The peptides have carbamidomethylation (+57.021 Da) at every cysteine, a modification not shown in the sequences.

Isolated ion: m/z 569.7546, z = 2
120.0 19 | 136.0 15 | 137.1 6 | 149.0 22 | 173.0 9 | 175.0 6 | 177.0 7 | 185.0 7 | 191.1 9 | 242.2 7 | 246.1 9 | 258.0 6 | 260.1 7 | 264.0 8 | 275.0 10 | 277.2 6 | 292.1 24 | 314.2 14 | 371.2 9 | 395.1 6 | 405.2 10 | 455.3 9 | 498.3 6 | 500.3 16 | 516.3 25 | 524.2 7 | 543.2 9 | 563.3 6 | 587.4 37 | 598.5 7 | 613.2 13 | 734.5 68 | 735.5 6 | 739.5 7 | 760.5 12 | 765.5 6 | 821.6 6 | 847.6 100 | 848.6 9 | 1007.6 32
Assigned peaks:
mz,ion
185.0,y1
371.2,y2
500.3,y3
613.2,y4
760.5,y5
847.6,y6
1007.6,y7
292.1,b2
264.0,a2
498.3,a4
120.0,imm F
848.6,y6 M+1
Possible sequences:
1) MCSFLEWR(+10) 99%
Precursor mass error: -2.5 ppm
Share of listed intensity explained: 43%
Bond coverage: 7 of 7
Observed mass: 1137.495 Da
Order not fixed by the main ion series: none

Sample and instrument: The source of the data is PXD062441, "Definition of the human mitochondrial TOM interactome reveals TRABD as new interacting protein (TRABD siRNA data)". The sample was taken from Homo sapiens. Proteolysis: trypsin. Acquisition details: instrument Orbitrap Ascend, fragmentation HCD. The fragment scans are low resolution (about ±0.5 m/z).